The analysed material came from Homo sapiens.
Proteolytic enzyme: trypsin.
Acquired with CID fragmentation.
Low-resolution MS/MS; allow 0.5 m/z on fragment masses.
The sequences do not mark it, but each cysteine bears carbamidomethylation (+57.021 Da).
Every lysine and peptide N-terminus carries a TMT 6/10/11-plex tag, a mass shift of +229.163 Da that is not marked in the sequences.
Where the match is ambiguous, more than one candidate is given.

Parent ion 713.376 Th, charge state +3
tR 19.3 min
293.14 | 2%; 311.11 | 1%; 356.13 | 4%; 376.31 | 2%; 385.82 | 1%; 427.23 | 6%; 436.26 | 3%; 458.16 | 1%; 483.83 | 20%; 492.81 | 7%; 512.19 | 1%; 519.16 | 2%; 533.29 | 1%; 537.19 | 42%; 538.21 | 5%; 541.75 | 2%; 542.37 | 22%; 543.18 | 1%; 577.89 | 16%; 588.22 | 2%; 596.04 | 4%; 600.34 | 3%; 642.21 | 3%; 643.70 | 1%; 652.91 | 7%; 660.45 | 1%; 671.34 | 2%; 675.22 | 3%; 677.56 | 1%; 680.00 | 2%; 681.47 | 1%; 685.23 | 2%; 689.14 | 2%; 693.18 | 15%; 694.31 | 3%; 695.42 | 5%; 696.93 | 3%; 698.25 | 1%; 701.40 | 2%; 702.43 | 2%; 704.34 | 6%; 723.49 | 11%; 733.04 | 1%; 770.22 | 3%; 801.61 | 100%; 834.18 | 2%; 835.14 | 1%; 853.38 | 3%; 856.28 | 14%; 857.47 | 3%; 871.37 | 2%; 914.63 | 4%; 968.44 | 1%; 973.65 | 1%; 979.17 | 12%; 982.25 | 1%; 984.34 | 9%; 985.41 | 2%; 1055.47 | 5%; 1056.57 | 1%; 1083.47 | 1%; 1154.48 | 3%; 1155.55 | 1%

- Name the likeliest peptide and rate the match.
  {"NAGQAVTIVAQYRPEEY": 0.99}

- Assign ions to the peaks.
  537.19: y4; 693.18: y5; 856.28: y6; 984.34: y7; 1055.47: y8; 600.34: b4; 671.34: b5; 542.37: b9++; 723.49: b12++; 801.61: b13++; 914.63: b15++; 979.17: b16++; 675.22: y5-H2O; 483.83: b8-H2O++; 577.89: y9++ or b10++; 538.21: y4 isotope; 694.31: y5 isotope; 857.47: y6 isotope; 985.41: y7 isotope; 1056.57: y8 isotope